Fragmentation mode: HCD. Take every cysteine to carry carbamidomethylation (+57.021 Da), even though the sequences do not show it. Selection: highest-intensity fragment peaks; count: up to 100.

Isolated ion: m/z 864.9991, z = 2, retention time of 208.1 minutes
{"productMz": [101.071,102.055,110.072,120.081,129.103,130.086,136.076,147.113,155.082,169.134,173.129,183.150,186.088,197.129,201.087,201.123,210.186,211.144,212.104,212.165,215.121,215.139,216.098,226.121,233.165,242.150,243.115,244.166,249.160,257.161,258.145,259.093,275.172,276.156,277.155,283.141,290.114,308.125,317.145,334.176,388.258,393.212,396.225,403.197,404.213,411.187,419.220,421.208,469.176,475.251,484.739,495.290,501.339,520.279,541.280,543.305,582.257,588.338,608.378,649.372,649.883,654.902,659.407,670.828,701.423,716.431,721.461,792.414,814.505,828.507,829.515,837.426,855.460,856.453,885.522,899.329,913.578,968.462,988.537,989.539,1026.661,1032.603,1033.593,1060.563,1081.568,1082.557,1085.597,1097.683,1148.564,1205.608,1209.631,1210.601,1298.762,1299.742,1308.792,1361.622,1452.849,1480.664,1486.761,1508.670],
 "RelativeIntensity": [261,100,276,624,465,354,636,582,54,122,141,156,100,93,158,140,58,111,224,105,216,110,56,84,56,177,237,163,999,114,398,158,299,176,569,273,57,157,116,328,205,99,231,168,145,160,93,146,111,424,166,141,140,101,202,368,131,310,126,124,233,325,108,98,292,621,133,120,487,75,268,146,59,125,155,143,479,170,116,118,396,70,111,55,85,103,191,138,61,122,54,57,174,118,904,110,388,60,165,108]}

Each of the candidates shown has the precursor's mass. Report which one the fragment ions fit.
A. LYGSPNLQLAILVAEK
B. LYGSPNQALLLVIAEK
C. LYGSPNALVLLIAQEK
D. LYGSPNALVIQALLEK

Candidate C.

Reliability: 99%
Labelled peaks:
y1 147.113
y2 276.156
y3 404.213
y4 475.251
y5 588.338
y6 701.423
y7 814.505
y8 913.578
y9 1026.661
y10 1097.683
y12 1308.792
y12^2 654.902
y14 1452.849
b2 277.155
b3 334.176
b4 421.208
y1-H2O 129.103
y1-NH3 130.086
y2-H2O 258.145
b4-H2O 403.197
a2 249.160
a4 393.212
int(NA) 186.088
int(PN) 212.104
int(PNA) 283.141
int(YGS-H2O) 290.114
int(YGS) 308.125
int(PNAL) 396.225
int(PNALV) 495.290
int(PNALVL) 608.378
imm Q 101.071
imm E 102.055
imm Y 136.076